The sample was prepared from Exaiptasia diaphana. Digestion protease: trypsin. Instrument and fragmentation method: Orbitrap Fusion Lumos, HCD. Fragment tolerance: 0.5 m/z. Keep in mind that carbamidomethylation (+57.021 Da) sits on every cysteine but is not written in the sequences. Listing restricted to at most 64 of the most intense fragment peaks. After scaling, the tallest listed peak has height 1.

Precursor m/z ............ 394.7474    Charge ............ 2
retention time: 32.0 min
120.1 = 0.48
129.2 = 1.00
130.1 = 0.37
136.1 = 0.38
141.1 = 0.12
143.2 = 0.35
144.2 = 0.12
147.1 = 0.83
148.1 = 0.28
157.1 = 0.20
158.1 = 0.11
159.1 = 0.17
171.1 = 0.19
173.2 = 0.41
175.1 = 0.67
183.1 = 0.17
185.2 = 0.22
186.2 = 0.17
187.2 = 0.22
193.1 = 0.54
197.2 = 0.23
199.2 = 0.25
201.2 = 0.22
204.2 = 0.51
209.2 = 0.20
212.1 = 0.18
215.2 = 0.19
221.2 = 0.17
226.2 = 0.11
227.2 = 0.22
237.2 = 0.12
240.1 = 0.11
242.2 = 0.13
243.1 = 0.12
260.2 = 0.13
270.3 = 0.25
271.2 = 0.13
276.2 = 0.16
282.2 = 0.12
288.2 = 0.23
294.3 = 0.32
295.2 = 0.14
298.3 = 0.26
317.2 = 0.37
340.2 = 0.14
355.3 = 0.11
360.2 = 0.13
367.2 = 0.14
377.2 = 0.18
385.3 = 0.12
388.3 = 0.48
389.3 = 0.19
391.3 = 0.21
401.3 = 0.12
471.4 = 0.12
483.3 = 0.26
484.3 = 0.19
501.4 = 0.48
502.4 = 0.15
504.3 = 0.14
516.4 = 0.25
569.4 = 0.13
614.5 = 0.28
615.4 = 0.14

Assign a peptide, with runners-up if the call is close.
- SSLLALGK - 0.99

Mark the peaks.
129.2 → y1-H2O
147.1 → y1 or a2
175.1 → b2
204.2 → y2
501.4 → y5
388.3 → y4
317.2 → y3
614.5 → y6
270.3 → b3-H2O
288.2 → b3
187.2 → y2-NH3
157.1 → b2-H2O
502.4 → y5 iso1
615.4 → y6 iso1
260.2 → a3
401.3 → b4

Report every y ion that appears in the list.
y2, y3, y4, y5 and y6.